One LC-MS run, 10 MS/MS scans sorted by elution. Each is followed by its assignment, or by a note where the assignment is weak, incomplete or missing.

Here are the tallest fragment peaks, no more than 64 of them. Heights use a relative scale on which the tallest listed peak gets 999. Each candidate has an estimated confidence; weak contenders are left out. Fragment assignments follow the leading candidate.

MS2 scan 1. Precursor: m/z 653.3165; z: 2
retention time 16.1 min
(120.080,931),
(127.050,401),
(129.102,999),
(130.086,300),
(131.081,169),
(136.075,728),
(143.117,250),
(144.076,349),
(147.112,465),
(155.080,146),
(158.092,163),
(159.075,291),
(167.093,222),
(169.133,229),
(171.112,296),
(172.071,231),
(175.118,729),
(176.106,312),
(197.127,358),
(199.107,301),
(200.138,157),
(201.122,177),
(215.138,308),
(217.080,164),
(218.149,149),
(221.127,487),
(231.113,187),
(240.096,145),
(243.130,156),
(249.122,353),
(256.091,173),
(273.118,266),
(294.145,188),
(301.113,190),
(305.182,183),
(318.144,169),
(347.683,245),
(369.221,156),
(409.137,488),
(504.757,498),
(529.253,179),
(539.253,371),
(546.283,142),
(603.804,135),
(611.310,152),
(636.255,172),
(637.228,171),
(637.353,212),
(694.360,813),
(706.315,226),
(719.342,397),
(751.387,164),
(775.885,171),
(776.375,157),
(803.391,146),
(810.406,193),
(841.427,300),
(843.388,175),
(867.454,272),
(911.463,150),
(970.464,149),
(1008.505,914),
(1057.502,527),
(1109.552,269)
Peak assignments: {"120.080": "imm. F", "158.092": "y1-NH3", "175.118": "y1", "221.127": "a2", "231.113": "b2-H2O", "249.122": "b2", "318.144": "b3-H2O", "347.683": "y5²⁺", "529.253": "y8²⁺", "694.360": "y5", "841.427": "y6", "970.464": "y7", "1057.502": "y8"}
Plausible peptides:
1. FTSEFPH[Carbamidomethyl]VER, low
2. FTSEFPHVE[Carbamidomethyl]R, very low
The fragments leave the site open.
Observed mass: 1304.618 Da

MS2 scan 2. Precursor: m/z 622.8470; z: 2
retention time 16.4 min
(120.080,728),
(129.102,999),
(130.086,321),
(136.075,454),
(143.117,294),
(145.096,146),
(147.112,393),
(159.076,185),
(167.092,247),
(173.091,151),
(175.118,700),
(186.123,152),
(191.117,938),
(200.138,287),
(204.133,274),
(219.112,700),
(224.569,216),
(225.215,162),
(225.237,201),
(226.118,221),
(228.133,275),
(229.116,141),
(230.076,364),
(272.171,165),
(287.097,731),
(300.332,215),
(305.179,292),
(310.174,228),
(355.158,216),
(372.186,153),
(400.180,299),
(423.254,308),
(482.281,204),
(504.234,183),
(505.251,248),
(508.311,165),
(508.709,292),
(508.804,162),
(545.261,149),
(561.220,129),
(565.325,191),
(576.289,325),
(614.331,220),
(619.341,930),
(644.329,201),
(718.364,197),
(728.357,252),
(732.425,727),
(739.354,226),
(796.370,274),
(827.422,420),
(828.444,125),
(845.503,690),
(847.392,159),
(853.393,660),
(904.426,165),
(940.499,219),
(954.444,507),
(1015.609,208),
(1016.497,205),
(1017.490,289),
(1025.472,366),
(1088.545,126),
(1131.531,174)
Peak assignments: {"175.118": "y1", "230.076": "b2", "287.097": "b3", "372.186": "a4", "400.180": "b4", "423.254": "y6²⁺", "482.281": "y3", "508.311": "y8²⁺", "565.325": "y9²⁺", "614.331": "parent-NH3²⁺", "619.341": "y4", "732.425": "y5", "845.503": "y6", "1015.609": "y8"}
Plausible peptides:
1. DNGLLLHIH[Carbamidomethyl]R, medium
Observed mass: 1243.679 Da

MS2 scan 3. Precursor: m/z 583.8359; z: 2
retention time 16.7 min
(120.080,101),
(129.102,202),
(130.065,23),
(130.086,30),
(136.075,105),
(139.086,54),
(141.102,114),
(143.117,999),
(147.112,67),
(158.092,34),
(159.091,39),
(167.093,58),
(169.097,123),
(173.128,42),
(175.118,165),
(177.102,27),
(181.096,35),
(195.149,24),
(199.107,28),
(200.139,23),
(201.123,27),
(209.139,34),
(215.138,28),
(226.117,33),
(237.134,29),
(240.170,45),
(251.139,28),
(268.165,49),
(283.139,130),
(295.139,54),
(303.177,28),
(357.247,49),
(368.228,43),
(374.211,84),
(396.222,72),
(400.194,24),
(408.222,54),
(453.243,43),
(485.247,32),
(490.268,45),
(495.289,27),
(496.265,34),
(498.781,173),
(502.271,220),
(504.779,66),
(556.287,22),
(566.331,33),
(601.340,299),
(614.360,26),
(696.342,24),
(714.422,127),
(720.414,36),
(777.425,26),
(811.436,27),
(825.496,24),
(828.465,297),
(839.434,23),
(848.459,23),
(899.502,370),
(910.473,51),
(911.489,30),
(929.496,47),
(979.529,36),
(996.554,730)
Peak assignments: {"141.102": "int. PA-CO", "143.117": "a1", "158.092": "y1-NH3", "169.097": "int. PA", "175.118": "y1", "240.170": "a2", "268.165": "b2", "283.139": "int. PAN", "303.177": "y2", "374.211": "y3", "396.222": "int. PANL", "453.243": "b4", "485.247": "y4-NH3", "490.268": "y9-NH3²⁺", "495.289": "int. PANLV", "498.781": "y9²⁺", "502.271": "y4", "566.331": "b5", "601.340": "y5", "714.422": "y6", "811.436": "y7-NH3", "828.465": "y7", "899.502": "y8", "979.529": "y9-NH3", "996.554": "y9"}
Plausible peptides:
1. [Carbamidomethyl]-LPANLVQAQR, fairly high
Chemical formula: C50H87N17O15; Observed mass: 1165.657 Da

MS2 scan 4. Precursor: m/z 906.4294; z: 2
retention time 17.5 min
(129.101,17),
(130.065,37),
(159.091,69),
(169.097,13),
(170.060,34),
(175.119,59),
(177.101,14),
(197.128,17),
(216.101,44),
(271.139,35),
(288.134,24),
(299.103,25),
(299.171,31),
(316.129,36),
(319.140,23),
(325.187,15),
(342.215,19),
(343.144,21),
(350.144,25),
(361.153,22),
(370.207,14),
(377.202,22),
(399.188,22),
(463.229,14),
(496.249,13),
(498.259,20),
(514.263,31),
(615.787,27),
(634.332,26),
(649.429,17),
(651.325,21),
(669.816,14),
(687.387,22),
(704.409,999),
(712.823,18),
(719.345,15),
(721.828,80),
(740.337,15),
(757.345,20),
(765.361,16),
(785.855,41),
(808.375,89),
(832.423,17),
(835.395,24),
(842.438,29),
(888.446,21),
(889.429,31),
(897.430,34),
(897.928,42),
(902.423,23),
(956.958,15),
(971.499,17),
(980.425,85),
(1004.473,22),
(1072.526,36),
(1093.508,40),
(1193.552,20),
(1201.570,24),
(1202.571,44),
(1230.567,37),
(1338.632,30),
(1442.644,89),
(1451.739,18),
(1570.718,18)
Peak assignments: {"175.119": "y1", "299.171": "b4", "325.187": "int. VGAP", "342.215": "a5", "350.144": "int. PDH", "370.207": "b5", "463.229": "int. PDHL", "615.787": "y10²⁺", "634.332": "y5", "712.823": "y12-H2O²⁺", "719.345": "b8", "721.828": "y12²⁺", "757.345": "y13²⁺", "785.855": "y14²⁺", "808.375": "y6", "832.423": "b9", "835.395": "y15²⁺", "897.430": "parent-H2O²⁺", "897.928": "parent-H2O²⁺ M+1", "980.425": "y8", "1004.473": "b11", "1093.508": "y9", "1230.567": "y10", "1442.644": "y12", "1570.718": "y14"}
Plausible peptides:
1. AAVGAPDHLGDC[Propionamide]PFSQR, fairly high
Chemical formula: C77H118N24O25S; Observed mass: 1810.844 Da

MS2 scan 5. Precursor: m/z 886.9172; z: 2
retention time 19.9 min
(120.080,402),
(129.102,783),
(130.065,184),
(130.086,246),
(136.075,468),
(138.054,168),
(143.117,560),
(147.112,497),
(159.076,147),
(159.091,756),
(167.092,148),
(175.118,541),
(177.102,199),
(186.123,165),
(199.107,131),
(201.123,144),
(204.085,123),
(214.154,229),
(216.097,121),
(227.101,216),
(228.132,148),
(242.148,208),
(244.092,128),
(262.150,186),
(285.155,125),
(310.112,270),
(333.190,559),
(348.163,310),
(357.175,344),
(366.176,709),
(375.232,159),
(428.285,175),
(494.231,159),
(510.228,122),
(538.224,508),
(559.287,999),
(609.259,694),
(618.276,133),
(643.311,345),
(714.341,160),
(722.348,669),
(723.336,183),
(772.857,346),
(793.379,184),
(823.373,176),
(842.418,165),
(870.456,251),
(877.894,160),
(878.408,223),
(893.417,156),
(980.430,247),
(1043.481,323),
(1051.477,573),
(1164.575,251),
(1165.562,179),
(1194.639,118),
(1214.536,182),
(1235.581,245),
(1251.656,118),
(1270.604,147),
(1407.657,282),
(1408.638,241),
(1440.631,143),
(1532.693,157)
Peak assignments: {"129.102": "y1-H2O", "130.086": "y1-NH3", "136.075": "imm. Y", "147.112": "y1", "159.076": "int. AS", "159.091": "imm. W", "199.107": "int. PE-CO", "201.123": "a2", "216.097": "int. ASG", "227.101": "int. PE", "244.092": "int. D[Carbamidomethyl]A", "310.112": "int. HD[Carbamidomethyl]", "333.190": "y2", "348.163": "b3-H2O", "357.175": "int. D[Carbamidomethyl]AI", "366.176": "b3", "494.231": "int. LHD[Carbamidomethyl]A", "510.228": "a4", "538.224": "b4", "559.287": "y4", "609.259": "b5", "722.348": "b6", "772.857": "y13²⁺", "793.379": "b7", "877.894": "parent-H2O²⁺", "878.408": "parent-NH3²⁺", "893.417": "y7", "980.430": "y8", "1051.477": "b10", "1164.575": "y10", "1214.536": "b11", "1407.657": "y12", "1440.631": "b13"}
Plausible peptides:
1. DLHD[Carbamidomethyl]AIASGNYPEWK, medium
Observed mass: 1771.820 Da

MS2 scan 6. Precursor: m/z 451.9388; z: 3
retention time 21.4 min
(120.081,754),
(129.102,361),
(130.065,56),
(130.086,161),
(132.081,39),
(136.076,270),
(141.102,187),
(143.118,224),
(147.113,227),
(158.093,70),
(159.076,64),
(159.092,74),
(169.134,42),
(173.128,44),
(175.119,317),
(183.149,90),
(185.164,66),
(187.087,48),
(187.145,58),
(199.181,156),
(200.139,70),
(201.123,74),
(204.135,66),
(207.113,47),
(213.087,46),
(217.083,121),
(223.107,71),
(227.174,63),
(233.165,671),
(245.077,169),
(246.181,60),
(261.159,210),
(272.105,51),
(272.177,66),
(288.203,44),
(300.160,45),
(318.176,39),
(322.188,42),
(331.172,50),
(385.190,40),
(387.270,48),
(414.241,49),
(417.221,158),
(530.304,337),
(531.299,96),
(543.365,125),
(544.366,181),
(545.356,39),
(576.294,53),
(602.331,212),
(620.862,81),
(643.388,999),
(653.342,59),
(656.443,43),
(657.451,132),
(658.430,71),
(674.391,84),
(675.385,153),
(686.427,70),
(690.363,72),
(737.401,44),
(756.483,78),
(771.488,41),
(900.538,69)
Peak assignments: {"129.102": "y1-H2O", "130.086": "y1-NH3", "147.113": "y1", "183.149": "a2", "246.181": "y2", "414.241": "y10³⁺", "620.862": "y10²⁺", "771.488": "y6", "900.538": "y7"}
Plausible peptides:
1. IPDKEILE[Carbamidomethyl]IVK, very low
2. IPDKE[Carbamidomethyl]ILEIVK, very low
The fragments leave the site open.
Observed mass: 1352.795 Da

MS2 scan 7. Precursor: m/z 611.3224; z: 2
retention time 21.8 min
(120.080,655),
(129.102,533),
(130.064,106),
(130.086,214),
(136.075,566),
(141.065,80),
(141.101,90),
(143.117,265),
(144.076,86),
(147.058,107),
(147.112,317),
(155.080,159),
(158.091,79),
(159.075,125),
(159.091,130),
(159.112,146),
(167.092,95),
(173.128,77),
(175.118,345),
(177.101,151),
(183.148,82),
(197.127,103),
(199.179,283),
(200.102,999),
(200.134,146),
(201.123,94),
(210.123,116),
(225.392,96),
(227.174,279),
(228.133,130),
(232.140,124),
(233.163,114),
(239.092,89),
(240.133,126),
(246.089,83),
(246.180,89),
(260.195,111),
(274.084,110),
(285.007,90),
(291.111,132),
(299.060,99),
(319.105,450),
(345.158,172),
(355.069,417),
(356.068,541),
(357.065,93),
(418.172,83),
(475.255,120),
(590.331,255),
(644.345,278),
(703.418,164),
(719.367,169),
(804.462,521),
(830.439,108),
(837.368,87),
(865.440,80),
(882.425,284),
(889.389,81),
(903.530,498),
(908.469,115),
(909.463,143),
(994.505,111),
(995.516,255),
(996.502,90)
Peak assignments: {"129.102": "y1-H2O", "130.086": "y1-NH3", "141.065": "b2-H2O", "147.112": "y1", "159.075": "b2", "291.111": "a3", "319.105": "b3", "703.418": "y6", "903.530": "y8"}
Plausible peptides:
1. SAC[Carbamidomethyl]SISQKGRK, very low
Observed mass: 1220.630 Da

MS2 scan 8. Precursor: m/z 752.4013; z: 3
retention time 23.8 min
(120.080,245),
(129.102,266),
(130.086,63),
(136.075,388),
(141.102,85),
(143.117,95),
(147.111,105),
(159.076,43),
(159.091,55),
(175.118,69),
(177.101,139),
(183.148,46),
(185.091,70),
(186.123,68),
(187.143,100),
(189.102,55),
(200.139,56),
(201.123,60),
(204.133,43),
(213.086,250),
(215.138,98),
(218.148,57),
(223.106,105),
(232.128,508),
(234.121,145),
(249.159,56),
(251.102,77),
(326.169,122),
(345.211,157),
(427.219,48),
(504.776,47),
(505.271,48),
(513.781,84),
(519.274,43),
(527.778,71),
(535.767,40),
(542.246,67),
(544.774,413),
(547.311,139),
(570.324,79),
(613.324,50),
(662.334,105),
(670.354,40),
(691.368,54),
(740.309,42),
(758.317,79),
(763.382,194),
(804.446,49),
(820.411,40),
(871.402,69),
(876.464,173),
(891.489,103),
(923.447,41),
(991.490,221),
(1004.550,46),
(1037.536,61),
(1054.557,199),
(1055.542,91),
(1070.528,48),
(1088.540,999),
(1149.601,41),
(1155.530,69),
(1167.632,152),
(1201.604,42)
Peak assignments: {"120.080": "imm. F", "129.102": "y1-H2O", "130.086": "y1-NH3", "136.075": "imm. Y", "147.111": "y1", "185.091": "int. PD-CO", "186.123": "b1", "187.143": "int. TL-CO", "200.139": "y2-H2O", "201.123": "y2-NH3", "213.086": "int. PD", "215.138": "int. TL", "218.148": "y2", "223.106": "int. SY-CO", "251.102": "int. SY", "326.169": "int. LPD", "427.219": "int. PDLT", "519.274": "b8-NH3²⁺", "527.778": "b8²⁺", "535.767": "y10-H2O²⁺", "542.246": "int. PDLTD", "544.774": "y10²⁺", "547.311": "y5", "662.334": "y6", "691.368": "b5", "763.382": "y7", "804.446": "b6", "876.464": "y8", "891.489": "b7", "991.490": "y9", "1037.536": "b8-NH3", "1054.557": "b8", "1070.528": "y10-H2O", "1088.540": "y10", "1167.632": "b9"}
Plausible peptides:
1. [Carbamidomethyl]-KKFETLSYLPDLTDSELAK, low
2. KKFE[Carbamidomethyl]TLSYLPDLTDSELAK, very low
The fragments leave the site open.
Observed mass: 2254.182 Da

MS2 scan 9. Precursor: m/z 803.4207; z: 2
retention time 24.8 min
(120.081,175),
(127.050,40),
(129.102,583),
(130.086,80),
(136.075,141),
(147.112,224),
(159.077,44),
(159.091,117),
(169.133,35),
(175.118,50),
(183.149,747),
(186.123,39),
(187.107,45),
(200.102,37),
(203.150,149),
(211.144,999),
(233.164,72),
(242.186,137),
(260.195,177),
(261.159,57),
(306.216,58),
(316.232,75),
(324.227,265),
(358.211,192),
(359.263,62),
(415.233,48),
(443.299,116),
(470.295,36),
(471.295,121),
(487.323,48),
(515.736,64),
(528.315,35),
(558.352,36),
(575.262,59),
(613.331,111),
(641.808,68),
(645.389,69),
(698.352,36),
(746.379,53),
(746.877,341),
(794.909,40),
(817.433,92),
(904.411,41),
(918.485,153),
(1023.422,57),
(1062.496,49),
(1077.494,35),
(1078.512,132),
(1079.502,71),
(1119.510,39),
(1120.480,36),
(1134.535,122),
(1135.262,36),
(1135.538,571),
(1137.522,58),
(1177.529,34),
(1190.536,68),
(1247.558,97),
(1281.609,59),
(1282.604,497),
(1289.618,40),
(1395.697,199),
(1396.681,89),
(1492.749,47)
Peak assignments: {"120.081": "imm. F", "129.102": "y1-H2O", "130.086": "y1-NH3", "147.112": "y1", "159.077": "int. SA", "183.149": "a2", "200.102": "int. AQ", "211.144": "b2", "233.164": "int. LF-CO", "242.186": "y2-H2O", "260.195": "y2", "261.159": "int. LF", "306.216": "b3-H2O", "324.227": "b3", "358.211": "int. PLF", "359.263": "y3", "415.233": "int. PLFG", "443.299": "a4", "470.295": "y4-NH3", "471.295": "b4", "487.323": "y4", "528.315": "b5", "558.352": "y5", "575.262": "int. PLFGC[Carbamidomethyl]", "641.808": "y11²⁺", "645.389": "y6", "698.352": "y12²⁺", "746.877": "y13²⁺", "794.909": "parent-NH3²⁺", "817.433": "y7", "918.485": "y8", "1078.512": "y9", "1119.510": "b10", "1135.538": "y10", "1247.558": "b11", "1282.604": "y11", "1395.697": "y12", "1492.749": "y13"}
Plausible peptides:
1. LPLFGC[Carbamidomethyl]TD[Carbamidomethyl]SAQVLK, medium
Observed mass: 1604.827 Da

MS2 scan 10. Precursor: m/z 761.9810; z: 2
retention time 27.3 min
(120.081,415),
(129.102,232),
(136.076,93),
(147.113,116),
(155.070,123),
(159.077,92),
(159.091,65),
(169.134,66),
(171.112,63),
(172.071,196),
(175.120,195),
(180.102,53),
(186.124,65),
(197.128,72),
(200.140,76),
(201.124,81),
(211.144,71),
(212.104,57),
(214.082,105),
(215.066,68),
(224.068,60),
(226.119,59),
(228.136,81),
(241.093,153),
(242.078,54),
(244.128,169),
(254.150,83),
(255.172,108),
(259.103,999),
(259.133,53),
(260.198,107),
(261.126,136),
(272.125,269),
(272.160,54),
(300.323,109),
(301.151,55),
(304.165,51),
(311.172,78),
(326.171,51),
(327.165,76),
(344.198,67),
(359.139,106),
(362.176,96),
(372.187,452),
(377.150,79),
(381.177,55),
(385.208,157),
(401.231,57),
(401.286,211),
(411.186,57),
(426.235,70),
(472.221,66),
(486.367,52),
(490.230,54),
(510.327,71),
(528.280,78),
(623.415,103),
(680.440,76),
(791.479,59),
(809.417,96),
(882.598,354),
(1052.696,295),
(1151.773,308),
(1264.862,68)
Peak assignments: {"129.102": "y1-H2O", "147.113": "y1", "241.093": "b2-H2O", "242.078": "b2-NH3", "259.103": "b2", "260.198": "y2", "344.198": "a3", "372.187": "b3", "486.367": "y4", "510.327": "int. PVSLL", "528.280": "b5", "623.415": "int. PVSLLL", "882.598": "y8", "1052.696": "y10", "1151.773": "y11", "1264.862": "y12"}
Plausible peptides:
1. [Carbamidomethyl]-SNIVGLPVSLLLLK, medium
Observed mass: 1521.947 Da

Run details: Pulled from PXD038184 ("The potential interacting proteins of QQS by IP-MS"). Derived from Arabidopsis thaliana. Experimental condition: material: anthers; time: flower stage 12-15; extract: immunoprecipitate. The peptides come from proteins digested with trypsin. Fragmentation was carried out by HCD, with LTQ as the instrument.